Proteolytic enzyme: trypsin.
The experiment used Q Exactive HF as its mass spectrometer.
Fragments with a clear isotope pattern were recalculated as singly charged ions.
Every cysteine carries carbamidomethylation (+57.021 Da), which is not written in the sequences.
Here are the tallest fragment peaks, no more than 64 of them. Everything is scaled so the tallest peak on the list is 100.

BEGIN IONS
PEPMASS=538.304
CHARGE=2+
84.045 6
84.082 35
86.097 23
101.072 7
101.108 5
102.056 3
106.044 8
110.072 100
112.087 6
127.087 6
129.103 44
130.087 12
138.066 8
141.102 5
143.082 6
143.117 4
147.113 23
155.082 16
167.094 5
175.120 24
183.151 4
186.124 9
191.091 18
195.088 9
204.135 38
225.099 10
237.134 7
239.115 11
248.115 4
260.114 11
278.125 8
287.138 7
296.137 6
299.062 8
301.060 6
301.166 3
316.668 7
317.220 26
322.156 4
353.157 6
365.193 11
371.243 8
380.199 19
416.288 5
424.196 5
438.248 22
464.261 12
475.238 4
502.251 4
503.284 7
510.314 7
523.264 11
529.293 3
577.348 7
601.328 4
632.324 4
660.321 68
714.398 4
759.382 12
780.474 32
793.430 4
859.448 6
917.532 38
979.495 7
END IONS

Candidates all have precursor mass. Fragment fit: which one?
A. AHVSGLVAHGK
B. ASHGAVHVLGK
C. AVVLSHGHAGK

B, namely ASHGAVHVLGK.

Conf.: high
Assigned peaks:
  110.072 immonium H
  660.321 b7
  129.103 y1-H2O
  204.135 y2
  917.532 y9
  84.082 immonium K-NH3
  780.474 y8
  317.220 y3
  86.097 immonium L/I
  147.113 y1
  380.199 b8²⁺
  130.087 y1-NH3
  759.382 b8
  365.193 int. HGAV
  523.264 b6
  225.099 int. SH
  195.088 int. HG
  186.124 y2-H2O
  278.125 b3-H2O
  237.134 int. VH
  353.157 b4
  296.137 b3
  101.108 immonium K
  416.288 y4
  424.196 b5
  167.094 int. HG-CO
  632.324 a7
  529.293 precursor-H2O²⁺